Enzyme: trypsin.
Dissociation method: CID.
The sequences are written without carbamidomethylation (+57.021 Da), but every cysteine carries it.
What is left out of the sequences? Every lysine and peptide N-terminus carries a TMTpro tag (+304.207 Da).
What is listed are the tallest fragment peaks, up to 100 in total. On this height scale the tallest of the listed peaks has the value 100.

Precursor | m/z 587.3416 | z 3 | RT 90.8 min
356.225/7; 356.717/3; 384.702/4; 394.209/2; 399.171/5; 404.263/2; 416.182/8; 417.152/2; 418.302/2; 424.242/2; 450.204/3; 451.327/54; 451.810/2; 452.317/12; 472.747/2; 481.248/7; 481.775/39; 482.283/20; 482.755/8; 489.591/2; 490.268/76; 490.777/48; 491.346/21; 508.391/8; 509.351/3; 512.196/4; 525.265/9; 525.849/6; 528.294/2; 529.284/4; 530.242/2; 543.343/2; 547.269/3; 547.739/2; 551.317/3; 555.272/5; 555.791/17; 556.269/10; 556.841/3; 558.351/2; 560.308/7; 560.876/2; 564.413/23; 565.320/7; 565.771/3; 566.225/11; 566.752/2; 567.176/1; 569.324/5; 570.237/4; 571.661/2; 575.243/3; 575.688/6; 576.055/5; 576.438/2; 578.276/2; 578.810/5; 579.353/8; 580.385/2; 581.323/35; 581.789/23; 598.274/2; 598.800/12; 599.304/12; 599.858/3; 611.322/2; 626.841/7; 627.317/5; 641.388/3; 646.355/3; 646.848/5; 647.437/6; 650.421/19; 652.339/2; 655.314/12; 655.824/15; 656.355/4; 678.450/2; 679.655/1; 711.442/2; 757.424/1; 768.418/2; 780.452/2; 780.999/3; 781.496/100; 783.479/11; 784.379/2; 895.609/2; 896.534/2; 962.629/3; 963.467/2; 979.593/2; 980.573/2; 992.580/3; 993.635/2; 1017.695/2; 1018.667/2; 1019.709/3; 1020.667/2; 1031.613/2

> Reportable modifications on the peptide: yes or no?
Yes, oxidation on M8.

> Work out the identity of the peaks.
356.225 y3^2, 451.327 y1, 481.775 y6-17^2, 482.283 y6-17^2 M+1, 490.268 y6^2, 490.777 y6^2 M+1, 547.269 y7-17^2, 555.791 y7^2, 564.413 y2, 581.323 parent-18^3, 647.437 y3-64, 650.421 b3, 711.442 y3, 979.593 y6, 992.580 b6

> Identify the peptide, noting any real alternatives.
VFVMPNGM(ox)LK 98%